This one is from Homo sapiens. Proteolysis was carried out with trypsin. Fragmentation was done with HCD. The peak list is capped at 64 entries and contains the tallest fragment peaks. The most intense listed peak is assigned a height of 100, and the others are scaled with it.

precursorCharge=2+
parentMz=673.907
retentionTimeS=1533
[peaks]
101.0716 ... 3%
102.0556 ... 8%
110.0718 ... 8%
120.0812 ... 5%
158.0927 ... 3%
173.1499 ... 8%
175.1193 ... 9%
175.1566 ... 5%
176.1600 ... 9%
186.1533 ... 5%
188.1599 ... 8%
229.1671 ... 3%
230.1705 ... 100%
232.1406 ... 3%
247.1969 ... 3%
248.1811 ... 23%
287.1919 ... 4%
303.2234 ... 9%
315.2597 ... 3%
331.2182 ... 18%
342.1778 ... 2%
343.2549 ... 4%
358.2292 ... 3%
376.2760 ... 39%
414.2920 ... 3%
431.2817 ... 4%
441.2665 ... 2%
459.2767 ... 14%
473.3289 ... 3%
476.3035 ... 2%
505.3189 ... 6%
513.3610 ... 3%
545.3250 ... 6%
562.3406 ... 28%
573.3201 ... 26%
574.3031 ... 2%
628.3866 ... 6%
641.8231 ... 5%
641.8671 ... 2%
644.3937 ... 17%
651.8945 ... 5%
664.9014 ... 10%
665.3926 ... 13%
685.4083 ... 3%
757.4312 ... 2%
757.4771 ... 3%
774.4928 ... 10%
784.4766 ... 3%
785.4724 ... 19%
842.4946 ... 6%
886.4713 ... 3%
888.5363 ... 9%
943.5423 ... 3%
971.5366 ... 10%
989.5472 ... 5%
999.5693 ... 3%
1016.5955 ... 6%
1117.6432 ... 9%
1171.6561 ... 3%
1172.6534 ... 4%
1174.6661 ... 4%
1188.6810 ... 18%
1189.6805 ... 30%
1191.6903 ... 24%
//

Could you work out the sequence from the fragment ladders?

The precursor sits at m/z 673.907 with charge 2+, so the neutral mass is 1345.799 Da.

Starting from water plus a proton (19.018), the y series reads from the C-terminus:
y1 376.2760: +357.2582 = K(+229.16)
y2 505.3189: +129.0429 = E
y3 562.3406: +57.0217 = G
y5 774.4928: +212.1522 = possibly L/I + V
y6 888.5363: +114.0435 = N
y7 1016.5955: +128.0592 = Q
From the end of the y ladder to the whole peptide (MH+): 330.21 = T with the terminal +229.16

b ions, from the N-terminus, starting at a proton (1.007):
b1 331.2182: +330.2109 = T with the terminal +229.16
b2 459.2767: +128.0585 = Q
b3 573.3201: +114.0434 = N
b5 785.4724: +212.1523 = possibly L/I + V
b6 842.4946: +57.0222 = G
b7 971.5366: +129.0420 = E
Final b -> MH+ less water: 357.26 = K(+229.16)

The steps fix (tmt)-TQN{212.1523}GEK(tmt), where a mass stands for residues that they leave open.

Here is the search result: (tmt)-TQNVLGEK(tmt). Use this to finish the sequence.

212.1523: VL, 212.152 by calculation
Whole peptide: calculated 1345.797 Da, measured 1345.799.

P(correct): 0.99
Explained peaks:
101.0716: imm Q
102.0556: imm E
230.1705: tag ion
303.2234: a1
331.2182: b1
342.1778: internal-QNV
376.2760: y1
431.2817: a2
441.2665: b2-H2O
459.2767: b2
505.3189: y2
545.3250: a3
562.3406: y3
573.3201: b3
664.9014: prec-H2O(2+)
665.3926: prec-NH3(2+)
757.4771: a5
774.4928: y5
785.4724: b5
842.4946: b6
888.5363: y6
943.5423: a7
971.5366: b7
999.5693: y7-NH3
1016.5955: y7